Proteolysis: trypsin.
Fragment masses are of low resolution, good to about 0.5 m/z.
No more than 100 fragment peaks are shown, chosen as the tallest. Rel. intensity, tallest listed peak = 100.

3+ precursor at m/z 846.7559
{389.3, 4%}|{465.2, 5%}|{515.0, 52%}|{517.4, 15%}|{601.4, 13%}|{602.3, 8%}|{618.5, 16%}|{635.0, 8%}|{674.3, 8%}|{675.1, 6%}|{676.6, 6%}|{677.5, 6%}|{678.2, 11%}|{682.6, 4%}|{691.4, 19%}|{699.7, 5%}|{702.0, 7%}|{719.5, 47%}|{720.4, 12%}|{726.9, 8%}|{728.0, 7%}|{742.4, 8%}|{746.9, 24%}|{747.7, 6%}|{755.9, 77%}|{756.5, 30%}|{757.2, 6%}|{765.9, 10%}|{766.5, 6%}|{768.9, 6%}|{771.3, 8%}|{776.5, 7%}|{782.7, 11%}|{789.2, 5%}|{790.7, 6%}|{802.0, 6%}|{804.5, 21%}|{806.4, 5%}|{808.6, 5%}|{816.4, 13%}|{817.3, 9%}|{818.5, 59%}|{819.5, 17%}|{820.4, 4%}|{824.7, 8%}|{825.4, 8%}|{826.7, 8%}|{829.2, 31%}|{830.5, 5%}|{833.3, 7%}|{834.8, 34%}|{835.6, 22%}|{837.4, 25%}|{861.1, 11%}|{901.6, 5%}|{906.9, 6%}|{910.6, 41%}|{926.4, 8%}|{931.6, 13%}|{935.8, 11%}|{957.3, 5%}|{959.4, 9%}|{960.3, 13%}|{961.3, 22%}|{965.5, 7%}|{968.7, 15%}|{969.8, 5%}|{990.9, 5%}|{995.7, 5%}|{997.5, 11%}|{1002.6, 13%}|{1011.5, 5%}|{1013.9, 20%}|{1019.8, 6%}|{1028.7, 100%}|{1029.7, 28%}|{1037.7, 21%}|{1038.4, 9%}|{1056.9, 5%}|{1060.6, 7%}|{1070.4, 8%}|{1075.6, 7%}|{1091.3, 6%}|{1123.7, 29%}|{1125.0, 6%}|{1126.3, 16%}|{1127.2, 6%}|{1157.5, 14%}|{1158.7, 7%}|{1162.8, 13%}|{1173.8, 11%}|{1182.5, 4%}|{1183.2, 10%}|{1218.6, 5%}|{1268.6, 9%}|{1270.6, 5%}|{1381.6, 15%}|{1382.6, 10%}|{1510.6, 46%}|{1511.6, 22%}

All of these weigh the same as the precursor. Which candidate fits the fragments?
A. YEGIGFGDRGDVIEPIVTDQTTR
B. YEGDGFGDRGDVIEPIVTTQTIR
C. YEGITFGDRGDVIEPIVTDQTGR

YEGDGFGDRGDVIEPIVTTQTIR, listed as B.

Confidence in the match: 99%
Fragment annotation: 389.3 = y3, 465.2 = b4, 515.0 = y9^2+, 517.4 = y4, 601.4 = y5-NH3, 618.5 = y5, 635.0 = b12^2+, 691.4 = b13^2+, 719.5 = y6, 720.4 = y6 isotope, 746.9 = b14-H2O^2+, 755.9 = b14^2+, 804.5 = b15^2+, 818.5 = y7, 819.5 = y7 isotope, 861.1 = b16^2+, 910.6 = b17^2+, 931.6 = y8, 935.8 = y17^2+, 961.3 = b18^2+, 997.5 = b9, 1002.6 = b19-H2O^2+, 1011.5 = b19^2+, 1028.7 = y9, 1029.7 = y9 isotope, 1037.7 = y19^2+, 1075.6 = b20^2+, 1123.7 = y21^2+, 1126.3 = b21^2+, 1173.8 = b22-H2O^2+, 1268.6 = b12, 1381.6 = b13, 1382.6 = b13 isotope, 1510.6 = b14, 1511.6 = b14 isotope